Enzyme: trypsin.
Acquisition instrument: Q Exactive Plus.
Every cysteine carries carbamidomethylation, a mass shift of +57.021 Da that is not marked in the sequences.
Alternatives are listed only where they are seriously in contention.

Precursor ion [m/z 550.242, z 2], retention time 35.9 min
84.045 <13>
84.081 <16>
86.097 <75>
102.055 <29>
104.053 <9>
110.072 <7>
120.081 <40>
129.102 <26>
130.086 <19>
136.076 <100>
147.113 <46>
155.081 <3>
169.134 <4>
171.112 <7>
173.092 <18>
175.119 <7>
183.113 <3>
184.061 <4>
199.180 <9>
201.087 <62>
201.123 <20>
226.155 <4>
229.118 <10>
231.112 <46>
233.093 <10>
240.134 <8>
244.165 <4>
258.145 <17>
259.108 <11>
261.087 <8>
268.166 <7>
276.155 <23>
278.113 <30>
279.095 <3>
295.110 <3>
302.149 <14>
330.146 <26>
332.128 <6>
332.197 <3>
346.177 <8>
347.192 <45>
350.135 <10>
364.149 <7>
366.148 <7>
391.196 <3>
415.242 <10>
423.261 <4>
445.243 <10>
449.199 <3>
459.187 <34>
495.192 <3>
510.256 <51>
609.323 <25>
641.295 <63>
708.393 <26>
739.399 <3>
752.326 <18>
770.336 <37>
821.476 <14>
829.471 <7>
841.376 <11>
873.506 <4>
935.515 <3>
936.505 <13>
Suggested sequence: [-17.0265]-QFAEMYAEK
Confidence: 0.99
Modifications: cyclisation to pyroglutamate on the N-terminus
Theoretical neutral mass: 1098.4692 Da
Explained intensity: 68%
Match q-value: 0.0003
Measured neutral mass: 1098.469 Da
Order not shown by the fragments: Q1-F2
Marked peaks: 84.045 is a1 | 84.081 is immonium K-NH3 | 102.055 is immonium E | 104.053 is immonium M | 120.081 is immonium F | 129.102 is y1-H2O | 130.086 is y1-NH3 | 136.076 is immonium Y | 147.113 is y1 | 173.092 is AE-CO internal | 201.087 is AE internal | 231.112 is a2 | 258.145 is y2-H2O | 259.108 is b2 | 276.155 is y2 | 295.110 is MY internal | 302.149 is a3 | 330.146 is b3 | 332.128 is AEM internal | 347.192 is y3 | 364.149 is YAE internal | 366.148 is MYA internal | 459.187 is b4 | 495.192 is AEMY internal | 510.256 is y4 | 641.295 is y5 | 752.326 is y6-H2O | 770.336 is y6 | 841.376 is y7